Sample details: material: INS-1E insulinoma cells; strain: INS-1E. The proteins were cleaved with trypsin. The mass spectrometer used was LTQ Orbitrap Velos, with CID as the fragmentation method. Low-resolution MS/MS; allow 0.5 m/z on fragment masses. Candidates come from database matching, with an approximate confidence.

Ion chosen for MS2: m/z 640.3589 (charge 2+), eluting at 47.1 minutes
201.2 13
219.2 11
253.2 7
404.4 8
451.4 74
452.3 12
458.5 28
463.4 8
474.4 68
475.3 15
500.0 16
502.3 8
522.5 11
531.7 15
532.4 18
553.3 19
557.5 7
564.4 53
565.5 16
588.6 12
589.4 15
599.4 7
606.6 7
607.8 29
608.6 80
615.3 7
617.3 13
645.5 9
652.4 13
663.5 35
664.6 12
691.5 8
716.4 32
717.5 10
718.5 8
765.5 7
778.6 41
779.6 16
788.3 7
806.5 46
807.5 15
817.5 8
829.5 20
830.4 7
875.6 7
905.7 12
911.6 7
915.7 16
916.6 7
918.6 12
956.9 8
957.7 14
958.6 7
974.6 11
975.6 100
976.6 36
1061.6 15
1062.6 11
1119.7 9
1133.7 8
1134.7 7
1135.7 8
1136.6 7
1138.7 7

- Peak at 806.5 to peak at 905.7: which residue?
  It works out to 99.2, which fits valine (V) (residue mass 99.1).

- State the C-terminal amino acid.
  Arginine (R).

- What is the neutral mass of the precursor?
  1278.703 Da [(m/z − 1.00728) × 2].

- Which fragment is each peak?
  474.4: y4 | 589.4: y5 | 817.5: y7 | 918.6: y8 | 463.4: b2 | 691.5: b4 | 806.5: b5 | 905.7: b6 | 788.3: b5-H2O | 475.3: y4 iso1 | 807.5: b5 iso1

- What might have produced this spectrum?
  [iTRAQ8plex]-GTVEDVISR
Confidence: very high, 99%

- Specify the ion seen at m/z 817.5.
  For m/z 817.5, the assignment is y7: the last 7 residues (VEDVISR), charge 1+.

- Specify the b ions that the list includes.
  b2, b4, b5 and b6.

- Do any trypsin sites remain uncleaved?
  None were missed.

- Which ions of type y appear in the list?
  y4, y5, y7 and y8.